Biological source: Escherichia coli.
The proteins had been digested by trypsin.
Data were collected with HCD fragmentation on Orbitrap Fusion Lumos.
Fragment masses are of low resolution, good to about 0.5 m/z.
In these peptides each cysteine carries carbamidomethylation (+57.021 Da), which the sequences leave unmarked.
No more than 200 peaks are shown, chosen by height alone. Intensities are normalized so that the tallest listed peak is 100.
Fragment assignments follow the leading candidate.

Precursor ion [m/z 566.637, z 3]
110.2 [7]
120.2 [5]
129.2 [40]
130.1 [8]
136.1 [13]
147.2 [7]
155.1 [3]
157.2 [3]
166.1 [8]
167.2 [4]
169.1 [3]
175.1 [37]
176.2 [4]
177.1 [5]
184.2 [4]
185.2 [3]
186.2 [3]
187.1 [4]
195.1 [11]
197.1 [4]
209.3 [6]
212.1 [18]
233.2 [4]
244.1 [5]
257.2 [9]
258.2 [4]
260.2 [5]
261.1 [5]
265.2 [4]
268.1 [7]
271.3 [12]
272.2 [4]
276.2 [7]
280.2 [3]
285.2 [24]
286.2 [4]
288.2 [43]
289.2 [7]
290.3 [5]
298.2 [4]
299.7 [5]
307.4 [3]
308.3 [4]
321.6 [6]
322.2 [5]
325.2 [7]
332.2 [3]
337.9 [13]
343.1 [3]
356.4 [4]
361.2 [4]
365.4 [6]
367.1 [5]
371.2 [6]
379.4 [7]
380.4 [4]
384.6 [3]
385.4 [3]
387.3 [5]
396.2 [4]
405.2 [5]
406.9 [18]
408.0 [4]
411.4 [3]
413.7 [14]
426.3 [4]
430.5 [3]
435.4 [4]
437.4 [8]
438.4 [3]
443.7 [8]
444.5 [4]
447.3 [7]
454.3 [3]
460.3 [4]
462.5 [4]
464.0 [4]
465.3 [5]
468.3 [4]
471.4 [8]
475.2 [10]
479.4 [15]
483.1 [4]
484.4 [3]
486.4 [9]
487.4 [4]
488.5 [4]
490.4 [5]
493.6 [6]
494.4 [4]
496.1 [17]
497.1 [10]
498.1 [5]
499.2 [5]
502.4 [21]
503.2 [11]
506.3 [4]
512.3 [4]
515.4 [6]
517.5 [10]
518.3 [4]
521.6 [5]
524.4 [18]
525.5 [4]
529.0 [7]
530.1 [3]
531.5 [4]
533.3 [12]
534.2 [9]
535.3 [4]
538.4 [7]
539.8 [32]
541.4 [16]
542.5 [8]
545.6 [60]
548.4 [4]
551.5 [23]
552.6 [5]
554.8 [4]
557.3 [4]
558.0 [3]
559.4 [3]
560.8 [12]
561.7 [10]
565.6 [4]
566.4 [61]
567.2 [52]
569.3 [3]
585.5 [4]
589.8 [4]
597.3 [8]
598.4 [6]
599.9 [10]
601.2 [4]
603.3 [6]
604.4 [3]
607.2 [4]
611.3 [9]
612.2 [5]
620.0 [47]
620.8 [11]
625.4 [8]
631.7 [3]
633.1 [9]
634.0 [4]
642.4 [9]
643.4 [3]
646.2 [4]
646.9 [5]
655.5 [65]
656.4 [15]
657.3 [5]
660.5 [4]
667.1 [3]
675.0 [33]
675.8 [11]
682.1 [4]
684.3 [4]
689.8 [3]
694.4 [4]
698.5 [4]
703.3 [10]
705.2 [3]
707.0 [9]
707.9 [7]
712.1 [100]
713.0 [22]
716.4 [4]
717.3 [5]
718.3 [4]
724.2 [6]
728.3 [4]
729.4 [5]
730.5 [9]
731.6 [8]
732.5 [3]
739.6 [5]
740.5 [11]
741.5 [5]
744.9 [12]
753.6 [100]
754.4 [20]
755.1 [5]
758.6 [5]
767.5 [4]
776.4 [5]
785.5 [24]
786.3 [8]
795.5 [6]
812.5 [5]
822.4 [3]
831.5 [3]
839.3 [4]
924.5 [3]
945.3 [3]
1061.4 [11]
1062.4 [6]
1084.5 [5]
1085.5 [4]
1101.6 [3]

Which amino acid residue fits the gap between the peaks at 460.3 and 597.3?
The match is histidine (H): gap 137.0, residue mass 137.1.

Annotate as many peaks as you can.
175.1 = y1+ +R, 166.1 = y2++ +R, 541.4 = y4+ +PI, 271.3 = y4++, 642.4 = y5+ +T, 812.5 = y7+ +AV, 406.9 = y7++, 471.4 = y8++ +E, 1101.6 = y9+ +C, 551.5 = y9++, 620.0 = y10++ +H, 655.5 = y11++ +A, 712.1 = y12++ +L, 475.2 = y12+++, 785.5 = y13++ +M[+15.9949], 276.2 = b2+ +KM[+15.9949], 195.1 = b3++ +L, 460.3 = b4+ +A, 597.3 = b5+ +H, 479.4 = b8++ +CEA, 753.6 = b13-H2O++, 524.4 = y4-NH3+ or y13+++, 560.8 = precursor-H2O+++, 643.4 = y5+ iso1

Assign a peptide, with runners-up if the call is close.
1. KM[+15.9949]LAHCEAVTPIRR (almost certain)

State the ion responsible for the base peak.
The peak at m/z 712.1 is assigned to y12++, which represents the last 12 residues (LAHCEAVTPIRR), charge 2+.

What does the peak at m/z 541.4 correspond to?
m/z 541.4 is assigned as y4+, that is, the last 4 residues (PIRR), charge 1+.